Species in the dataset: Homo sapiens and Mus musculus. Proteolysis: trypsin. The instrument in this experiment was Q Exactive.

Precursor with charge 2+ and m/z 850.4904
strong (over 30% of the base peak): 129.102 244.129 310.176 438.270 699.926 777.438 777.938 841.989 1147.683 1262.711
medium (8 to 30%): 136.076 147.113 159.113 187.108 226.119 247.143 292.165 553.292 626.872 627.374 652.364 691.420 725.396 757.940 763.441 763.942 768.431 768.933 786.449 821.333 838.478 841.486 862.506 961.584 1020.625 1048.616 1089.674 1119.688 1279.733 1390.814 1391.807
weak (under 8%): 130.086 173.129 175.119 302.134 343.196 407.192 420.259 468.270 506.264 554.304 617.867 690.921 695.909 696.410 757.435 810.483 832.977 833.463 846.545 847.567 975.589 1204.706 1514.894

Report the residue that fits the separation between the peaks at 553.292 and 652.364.
A gap of 99.072 fits valine (V), residue mass 99.068.

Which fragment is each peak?
699.926 -> y12++ | 129.102 -> y1-H2O | 310.176 -> y2 | 1262.711 -> b12 | 438.270 -> y3 | 1147.683 -> b11 | 777.938 -> b14++ iso1 | 777.438 -> b14++ | 841.989 -> p-H2O++ iso1 | 244.129 -> internal DK | 159.113 -> a2 | 1391.807 -> b13 iso1 | 768.933 -> b14-NH3++ | 1048.616 -> b10 | 1390.814 -> b13 | 147.113 -> y1 | 841.486 -> p-H2O++ | 553.292 -> y4 | 292.165 -> y2-H2O | 838.478 -> b8 | 768.431 -> b14-H2O++ | 136.076 -> Imm-Y | 187.108 -> b2 | 862.506 -> y7 | 725.396 -> b7 | 652.364 -> y5 | 1020.625 -> a10 | 1119.688 -> a11 | 691.420 -> y12-NH3++ | 757.940 -> y13++ iso1 | 130.086 -> y1-NH3 | 420.259 -> y3-H2O | 690.921 -> y12-H2O++ | 696.410 -> b13++ iso1 | 343.196 -> internal VDK | 757.435 -> y13++ | 468.270 -> b9++ | 975.589 -> y8 | 506.264 -> internal VDKY | 407.192 -> internal DKY | 810.483 -> a8 | 302.134 -> b3 | 695.909 -> b13++

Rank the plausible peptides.
SVDGPIRLPIVDKYK (confident, 99%)

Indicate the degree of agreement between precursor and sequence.
theoretical_mz=850.4907; error=-0.4 ppm.

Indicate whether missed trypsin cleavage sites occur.
Number missed: 2, directly after R7 and K13.

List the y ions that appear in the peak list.
y1, y2, y3, y4, y5, y7, y8, y12 and y13.

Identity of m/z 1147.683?
m/z 1147.683 is labelled b11, which refers to the first 11 residues (SVDGPIRLPIV), charge 1+.